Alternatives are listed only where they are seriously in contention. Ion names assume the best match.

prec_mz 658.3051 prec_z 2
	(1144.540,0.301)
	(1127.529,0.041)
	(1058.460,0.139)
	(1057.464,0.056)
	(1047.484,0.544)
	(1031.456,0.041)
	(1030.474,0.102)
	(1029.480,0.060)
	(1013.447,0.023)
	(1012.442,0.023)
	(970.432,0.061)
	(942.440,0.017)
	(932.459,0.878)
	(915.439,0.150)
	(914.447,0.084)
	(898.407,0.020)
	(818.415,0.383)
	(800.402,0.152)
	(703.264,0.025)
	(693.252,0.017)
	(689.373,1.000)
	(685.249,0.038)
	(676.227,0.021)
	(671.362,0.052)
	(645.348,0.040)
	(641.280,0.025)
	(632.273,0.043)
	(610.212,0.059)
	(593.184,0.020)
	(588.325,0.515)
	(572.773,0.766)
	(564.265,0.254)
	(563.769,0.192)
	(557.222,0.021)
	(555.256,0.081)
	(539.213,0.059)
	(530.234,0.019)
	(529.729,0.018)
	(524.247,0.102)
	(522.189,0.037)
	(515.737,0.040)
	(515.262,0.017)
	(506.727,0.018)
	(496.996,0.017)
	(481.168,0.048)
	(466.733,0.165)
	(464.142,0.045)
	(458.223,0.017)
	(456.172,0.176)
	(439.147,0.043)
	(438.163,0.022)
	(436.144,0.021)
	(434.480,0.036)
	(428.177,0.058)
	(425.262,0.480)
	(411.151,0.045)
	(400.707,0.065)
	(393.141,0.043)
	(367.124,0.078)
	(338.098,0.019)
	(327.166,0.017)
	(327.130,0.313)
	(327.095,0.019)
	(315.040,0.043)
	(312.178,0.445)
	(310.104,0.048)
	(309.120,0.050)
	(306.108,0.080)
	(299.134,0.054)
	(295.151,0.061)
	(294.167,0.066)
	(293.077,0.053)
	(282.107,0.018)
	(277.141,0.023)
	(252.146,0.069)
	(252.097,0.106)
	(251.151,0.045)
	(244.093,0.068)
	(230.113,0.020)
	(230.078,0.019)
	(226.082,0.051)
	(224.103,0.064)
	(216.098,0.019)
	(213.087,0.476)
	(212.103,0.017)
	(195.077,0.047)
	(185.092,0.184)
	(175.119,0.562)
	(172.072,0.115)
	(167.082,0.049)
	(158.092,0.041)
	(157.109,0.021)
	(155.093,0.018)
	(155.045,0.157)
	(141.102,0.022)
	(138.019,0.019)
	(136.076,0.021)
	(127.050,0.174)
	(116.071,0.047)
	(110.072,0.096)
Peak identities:
mz,ion
175.12,y1 +R
312.18,y2 +H
425.26,y3 +L
588.33,y4 +Y
689.37,y5 +T
818.42,y6 +E
932.46,y7 +N
466.73,y7++
1047.48,y8 +D
524.25,y8++
1144.54,y9 +P
572.77,y9++
172.07,b2 +GN
157.11,y1-H2O
158.09,y1-NH3
294.17,y2-H2O
295.15,y2-NH3
671.36,y5-H2O
800.40,y6-H2O
400.71,y6-H2O++
914.45,y7-H2O
915.44,y7-NH3
458.22,y7-NH3++
1029.48,y8-H2O
515.74,y8-NH3++
563.77,y9-H2O++
564.27,y9-NH3++
155.05,b2-NH3
252.10,b3-NH3
367.12,b4-NH3
481.17,b5-NH3
610.21,b6-NH3
185.09,int(PD-CO)
212.10,int(NP)
213.09,int(PD)
216.10,int(NE-CO)
226.08,int(NE-H2O)
230.08,int(DN)
244.09,int(NE)
251.15,int(LH)
327.13,int(NPD)
456.17,int(PDNE)
515.26,int(TYLH)
557.22,int(PDNET)
110.07,Imm-H
136.08,Imm-Y
Likeliest peptide: GNPDNETYLHR
Chance of being right: 99%
Runners-up: -
Molecular formula: C55H82N18O20
Monoisotopic mass: 1314.5953 Da
Precursor error: +0.3 ppm
Matched intensity: 81%
Measured neutral mass: 1314.596 Da
Order not fixed by the main ion series: G1-N2

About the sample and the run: The biological source of the sample is Homo sapiens. Fragmentation method: HCD.